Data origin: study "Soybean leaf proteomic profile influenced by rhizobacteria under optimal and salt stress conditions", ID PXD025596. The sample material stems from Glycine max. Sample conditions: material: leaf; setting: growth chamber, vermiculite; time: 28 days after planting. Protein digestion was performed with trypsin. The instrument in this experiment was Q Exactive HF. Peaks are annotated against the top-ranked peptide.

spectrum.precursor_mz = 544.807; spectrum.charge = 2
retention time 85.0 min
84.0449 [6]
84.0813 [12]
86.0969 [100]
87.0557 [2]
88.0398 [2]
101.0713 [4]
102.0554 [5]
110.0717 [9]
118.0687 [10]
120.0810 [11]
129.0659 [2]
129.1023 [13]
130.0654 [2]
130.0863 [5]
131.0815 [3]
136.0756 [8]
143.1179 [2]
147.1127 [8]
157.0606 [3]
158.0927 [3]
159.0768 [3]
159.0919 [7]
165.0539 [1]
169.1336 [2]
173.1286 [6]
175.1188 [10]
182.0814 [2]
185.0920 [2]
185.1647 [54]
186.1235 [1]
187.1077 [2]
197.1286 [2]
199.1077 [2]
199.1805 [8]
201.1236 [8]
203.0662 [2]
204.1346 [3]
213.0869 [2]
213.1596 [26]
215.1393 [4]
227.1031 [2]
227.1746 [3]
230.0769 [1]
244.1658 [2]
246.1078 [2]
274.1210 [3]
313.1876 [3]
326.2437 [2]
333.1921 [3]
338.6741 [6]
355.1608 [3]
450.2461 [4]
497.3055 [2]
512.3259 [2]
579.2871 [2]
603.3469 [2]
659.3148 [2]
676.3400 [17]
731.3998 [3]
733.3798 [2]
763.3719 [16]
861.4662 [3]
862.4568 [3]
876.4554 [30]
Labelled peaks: imm(E-H2O) 84.0449; imm(L/I) 86.0969; imm(Q) 101.0713; imm(E) 102.0554; imm(F) 120.0810; y1-NH3 158.0927; LS-CO internal 173.1286; y1 175.1188; SP internal 185.0920; a2 185.1647; PE-CO internal 199.1077; IL-CO internal 199.1805; LS internal 201.1236; b2 213.1596; PE internal 227.1031; IL internal 227.1746; b3 326.2437; y5++ 338.6741; PEQ internal 355.1608; y3 450.2461; y4 579.2871; y5-NH3 659.3148; y5 676.3400; y6 763.3719; y7 876.4554
Best candidate: VILSPEQFR
Reliability: 99%
PTMs: none; Share of listed intensity explained: 70%; Bond coverage: 6 of 8; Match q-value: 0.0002